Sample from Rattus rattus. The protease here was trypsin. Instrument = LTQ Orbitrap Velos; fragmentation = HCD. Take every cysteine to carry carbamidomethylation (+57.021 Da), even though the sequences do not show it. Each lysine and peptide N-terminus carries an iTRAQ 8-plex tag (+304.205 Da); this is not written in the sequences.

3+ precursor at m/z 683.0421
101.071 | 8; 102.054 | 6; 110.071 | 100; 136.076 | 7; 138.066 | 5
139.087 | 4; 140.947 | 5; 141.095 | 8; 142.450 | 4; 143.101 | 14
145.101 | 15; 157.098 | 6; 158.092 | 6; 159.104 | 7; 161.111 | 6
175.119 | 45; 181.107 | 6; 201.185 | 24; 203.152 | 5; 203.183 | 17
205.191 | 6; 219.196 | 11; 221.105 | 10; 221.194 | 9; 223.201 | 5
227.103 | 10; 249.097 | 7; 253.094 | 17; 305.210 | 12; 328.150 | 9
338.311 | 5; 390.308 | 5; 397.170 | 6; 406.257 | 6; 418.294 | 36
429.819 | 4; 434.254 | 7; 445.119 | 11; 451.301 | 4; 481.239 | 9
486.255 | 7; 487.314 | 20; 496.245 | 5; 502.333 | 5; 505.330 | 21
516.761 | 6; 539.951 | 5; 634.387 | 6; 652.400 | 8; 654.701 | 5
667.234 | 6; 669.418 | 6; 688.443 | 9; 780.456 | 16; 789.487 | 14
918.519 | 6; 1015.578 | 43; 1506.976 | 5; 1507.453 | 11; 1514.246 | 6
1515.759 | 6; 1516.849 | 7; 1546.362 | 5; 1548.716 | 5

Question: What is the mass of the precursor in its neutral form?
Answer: The expression (m/z − 1.00728) × 3 evaluates to 2046.104 Da.

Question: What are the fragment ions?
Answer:
m/z 110.071: immonium H
m/z 175.119: y1
m/z 1015.578: y9
m/z 418.294: b1
m/z 505.330: b2
m/z 487.314: b2-H2O
m/z 253.094: internal HD
m/z 780.456: b4
m/z 789.487: y7
m/z 305.210: tag ion
m/z 227.103: internal PE
m/z 688.443: y6
m/z 328.150: internal PET
m/z 101.071: immonium Q
m/z 652.400: b3
m/z 918.519: y8
m/z 102.054: immonium E
m/z 634.387: b3-H2O
m/z 158.092: y1-NH3
m/z 502.333: y4
m/z 390.308: a1

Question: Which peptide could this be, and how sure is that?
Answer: LSFQHDPETSVLTLR 0.99